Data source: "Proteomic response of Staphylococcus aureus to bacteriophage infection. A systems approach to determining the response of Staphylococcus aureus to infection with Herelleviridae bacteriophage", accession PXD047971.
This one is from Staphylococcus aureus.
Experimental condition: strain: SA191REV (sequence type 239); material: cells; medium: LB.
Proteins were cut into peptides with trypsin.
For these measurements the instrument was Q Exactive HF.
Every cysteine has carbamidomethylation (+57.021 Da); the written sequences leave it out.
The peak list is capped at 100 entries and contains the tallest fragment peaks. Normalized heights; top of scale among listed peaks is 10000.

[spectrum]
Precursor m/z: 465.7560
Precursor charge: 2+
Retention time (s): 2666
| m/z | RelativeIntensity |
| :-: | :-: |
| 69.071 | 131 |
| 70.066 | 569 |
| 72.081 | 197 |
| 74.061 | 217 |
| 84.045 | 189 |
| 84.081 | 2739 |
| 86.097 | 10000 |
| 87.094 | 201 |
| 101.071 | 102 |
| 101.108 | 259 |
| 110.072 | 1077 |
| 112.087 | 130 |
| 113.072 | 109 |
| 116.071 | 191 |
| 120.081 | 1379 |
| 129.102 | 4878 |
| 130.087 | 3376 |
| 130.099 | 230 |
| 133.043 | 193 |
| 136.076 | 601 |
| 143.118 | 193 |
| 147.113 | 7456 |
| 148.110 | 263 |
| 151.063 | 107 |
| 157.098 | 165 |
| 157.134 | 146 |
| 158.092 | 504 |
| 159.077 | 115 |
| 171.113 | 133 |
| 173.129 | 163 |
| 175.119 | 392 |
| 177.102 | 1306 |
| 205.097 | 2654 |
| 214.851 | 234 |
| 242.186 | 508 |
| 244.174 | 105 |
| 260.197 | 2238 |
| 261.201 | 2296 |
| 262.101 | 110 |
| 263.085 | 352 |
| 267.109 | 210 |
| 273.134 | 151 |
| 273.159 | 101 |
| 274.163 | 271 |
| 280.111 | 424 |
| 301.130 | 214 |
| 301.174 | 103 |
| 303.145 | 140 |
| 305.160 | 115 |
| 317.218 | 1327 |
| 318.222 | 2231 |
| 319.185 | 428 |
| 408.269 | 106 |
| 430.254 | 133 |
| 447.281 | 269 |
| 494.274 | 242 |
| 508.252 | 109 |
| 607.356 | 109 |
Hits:
  HEIQLYK, probability 60%
  HEIQYLK, probability 10%
  another sequence or form, probability 30%
Measured neutral mass: 929.497 Da
Fragment annotation for the leading candidate: Imm-E-H2O 84.045, Imm-K-NH3 84.081, Imm-L/I 86.097, Imm-Q 101.071, Imm-K 101.108, Imm-H 110.072, y(1)-H2O 129.102, y(1)-NH3 130.087, Imm-Y 136.076, y(1) 147.113, b(2) 267.109, b(4) 508.252